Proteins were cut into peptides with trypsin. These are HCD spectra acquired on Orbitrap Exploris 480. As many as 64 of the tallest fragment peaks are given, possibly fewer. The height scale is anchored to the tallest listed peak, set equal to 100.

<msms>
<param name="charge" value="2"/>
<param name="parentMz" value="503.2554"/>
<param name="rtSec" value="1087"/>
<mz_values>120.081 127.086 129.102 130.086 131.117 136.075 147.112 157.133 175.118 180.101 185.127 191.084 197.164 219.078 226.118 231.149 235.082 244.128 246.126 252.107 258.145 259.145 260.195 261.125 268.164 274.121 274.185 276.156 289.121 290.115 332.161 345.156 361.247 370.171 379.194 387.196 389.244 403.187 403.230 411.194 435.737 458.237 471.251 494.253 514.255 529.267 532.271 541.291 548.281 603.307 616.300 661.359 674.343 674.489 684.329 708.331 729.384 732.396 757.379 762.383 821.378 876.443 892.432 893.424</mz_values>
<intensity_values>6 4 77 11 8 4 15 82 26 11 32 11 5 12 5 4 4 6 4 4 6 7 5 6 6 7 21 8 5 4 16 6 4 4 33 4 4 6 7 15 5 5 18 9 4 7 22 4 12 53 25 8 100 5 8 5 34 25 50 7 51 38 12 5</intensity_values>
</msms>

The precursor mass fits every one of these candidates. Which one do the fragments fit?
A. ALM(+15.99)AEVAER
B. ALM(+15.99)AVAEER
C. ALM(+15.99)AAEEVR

Option C: ALM(+15.99)AAEEVR.

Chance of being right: 0.99
Matched peaks: 175.12: y1 | 274.19: y2 | 403.23: y3 | 532.27: y4 | 603.31: y5 | 674.34: y6 | 821.38: y7 | 411.19: y7²⁺ | 185.13: b2 | 332.16: b3 | 514.26: y4-H2O | 757.38: y7-CH4SO | 379.19: y7-CH4SO²⁺ | 268.16: b3-CH4SO | 157.13: a2 | 471.25: precursor-CH4SO²⁺ | 191.08: internal M(+15.99)A-CO | 219.08: internal M(+15.99)A | 261.13: internal LM(+15.99) | 290.12: internal M(+15.99)AA